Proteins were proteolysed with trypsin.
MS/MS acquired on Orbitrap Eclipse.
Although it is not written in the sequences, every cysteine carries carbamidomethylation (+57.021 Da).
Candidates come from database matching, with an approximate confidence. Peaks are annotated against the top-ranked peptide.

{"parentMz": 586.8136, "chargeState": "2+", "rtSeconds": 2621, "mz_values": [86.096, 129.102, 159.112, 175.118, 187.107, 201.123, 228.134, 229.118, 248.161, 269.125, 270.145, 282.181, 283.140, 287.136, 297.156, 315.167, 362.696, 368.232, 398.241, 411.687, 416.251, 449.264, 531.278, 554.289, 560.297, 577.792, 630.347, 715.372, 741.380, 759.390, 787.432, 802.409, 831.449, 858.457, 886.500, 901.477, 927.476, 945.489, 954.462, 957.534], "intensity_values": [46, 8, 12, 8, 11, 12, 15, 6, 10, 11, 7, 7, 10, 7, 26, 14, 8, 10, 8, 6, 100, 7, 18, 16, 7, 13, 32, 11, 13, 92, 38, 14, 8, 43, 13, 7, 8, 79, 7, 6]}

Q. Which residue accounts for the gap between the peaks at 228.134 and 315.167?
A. The match is serine (S): gap 87.033, residue mass 87.032.

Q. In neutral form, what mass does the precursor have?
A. Using (m/z − 1.00728) × 2, the mass is 1171.613 Da.

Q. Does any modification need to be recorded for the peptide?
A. None to report.

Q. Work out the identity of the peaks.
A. 86.096 (Imm-L/I); 129.102 (y1-H2O); 159.112 (internal-SV-CO); 187.107 (internal-SV); 201.123 (internal-IS); 228.134 (b3); 229.118 (internal-VE); 248.161 (y2); 270.145 (internal-PAT); 297.156 (b4-H2O); 315.167 (b4); 398.241 (y4-H2O); 416.251 (y4); 531.278 (y5); 630.347 (y6); 741.380 (y7-H2O); 759.390 (y7); 858.457 (y8); 927.476 (y9-H2O); 945.489 (y9)

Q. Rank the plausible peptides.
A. GGISVEVDPATK (prob. 99%)

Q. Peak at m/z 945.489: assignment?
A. You are looking at y9 at m/z 945.489, which corresponds to the last 9 residues (SVEVDPATK), charge 1+.